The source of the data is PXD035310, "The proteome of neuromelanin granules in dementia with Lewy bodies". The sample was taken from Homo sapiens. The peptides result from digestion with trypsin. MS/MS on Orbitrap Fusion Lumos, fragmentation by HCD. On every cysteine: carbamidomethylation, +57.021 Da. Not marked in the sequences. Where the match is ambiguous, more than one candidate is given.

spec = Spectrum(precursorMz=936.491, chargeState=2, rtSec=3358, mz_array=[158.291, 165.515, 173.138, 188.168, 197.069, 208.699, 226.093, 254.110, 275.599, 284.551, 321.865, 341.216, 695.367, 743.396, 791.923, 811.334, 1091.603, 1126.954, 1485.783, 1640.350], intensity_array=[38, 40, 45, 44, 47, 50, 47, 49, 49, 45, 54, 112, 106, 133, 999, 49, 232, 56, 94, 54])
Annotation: {"341.216": "y3 +PPK", "695.367": "y6 +PQE", "1091.603": "y10", "1485.783": "y14", "743.396": "y14++", "791.923": "y15++ +P"}
Proposed peptide: STTPPPAEPVSLPQEPPK, 90%
PTMs: none | Molecular formula: C84H134N20O28 | Calculated mass: 1870.9676 Da | Backbone bonds with an ion: 5 of 17 | Source protein: Ras GTPase-activating protein-binding protein 2 (G3BP2, Q9UN86) | Order taken from the database: S1-T3, P5-E8, P9-L12, P13-E15, P16-K18